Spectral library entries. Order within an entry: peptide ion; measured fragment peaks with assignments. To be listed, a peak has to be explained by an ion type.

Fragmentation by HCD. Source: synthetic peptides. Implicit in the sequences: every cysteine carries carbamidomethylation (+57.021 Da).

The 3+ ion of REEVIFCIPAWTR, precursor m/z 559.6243
120.081:200 <imm. F>
133.043:117 <imm. C(cam)>
141.102:30 <int. PA-CO>
159.092:22 <imm. W>
169.098:30 <int. PA>
175.119:52 <y1>
276.167:18 <y2>
308.106:21 <int. FC>
315.672:196 <y5^2>
415.198:25 <b3>
462.246:84 <y3>
514.262:145 <b4>
533.283:106 <y4>
599.352:48 <a5>
613.312:40 <y5-NH3>
627.347:364 <b5>
630.336:1000 <y5>
743.421:81 <y6>
746.422:40 <a6>
774.414:224 <b6>
903.454:54 <y7>
906.447:56 <a7>
934.445:206 <b7>
1019.536:95 <a8>
1047.529:52 <b8>
1050.526:22 <y8>
Certainty: 0.99

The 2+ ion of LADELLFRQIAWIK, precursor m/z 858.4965
129.103:321 <y1-H2O>
130.086:362 <y1-NH3>
147.113:539 <y1>
157.134:177 <a2>
159.092:1000 <imm. W>
185.129:163 <b2>
245.077:129 <int. DE>
258.124:141 <int. AW>
260.197:376 <y2>
300.155:213 <b3>
316.115:89 <int. ADE>
358.161:115 <int. DEL>
429.198:219 <b4>
446.277:115 <y3>
514.287:81 <a5>
517.316:148 <y4>
542.282:135 <b5>
958.532:148 <b8>
1058.603:100 <a9>
1061.625:117 <y8>
1086.595:302 <b9>
1171.686:176 <a10>
1174.710:118 <y9>
1199.678:130 <b10>
1242.725:332 <a11>
1270.716:534 <b11>
1428.801:370 <a12>
1456.801:224 <b12>
Certainty: 0.99

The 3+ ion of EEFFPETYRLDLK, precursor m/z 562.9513
120.081:328 <imm. F>
129.103:81 <y1-H2O>
136.075:24 <imm. Y>
147.113:38 <y1>
227.102:24 <int. PE>
231.098:48 <a2>
241.082:52 <b2-H2O>
259.092:59 <b2>
260.197:161 <y2>
267.148:69 <int. FF-CO>
295.143:25 <int. FF>
388.150:115 <b3-H2O>
519.285:21 <y8^2>
558.804:29 <y9-H2O^2>
567.812:1000 <y9^2>
641.346:215 <y10^2>
714.883:111 <y11^2>
1134.620:25 <y9>
Certainty: 0.99

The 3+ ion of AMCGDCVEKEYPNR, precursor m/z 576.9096
133.043:178 <imm. C(cam)>
136.076:31 <imm. Y>
175.090:455 <a2>
175.116:56 <y1>
203.085:103 <b2>
218.059:29 <int. CG>
333.086:147 <int. CGD>
369.187:37 <y3-NH3>
386.215:279 <y3>
403.711:26 <y6^2>
493.117:52 <int. CGDC>
509.551:82 <y12^3>
549.278:260 <y4>
553.229:29 <y13^3>
597.782:187 <y9^2>
655.297:80 <y10^2>
678.321:189 <y5>
683.807:424 <y11^2>
754.817:62 <y12-H2O^2>
755.311:146 <y12-NH3^2>
763.822:1000 <y12^2>
806.416:154 <y6>
829.340:52 <y13^2>
935.459:201 <y7>
1034.529:60 <y8>
1194.555:25 <y9>
Certainty: 0.99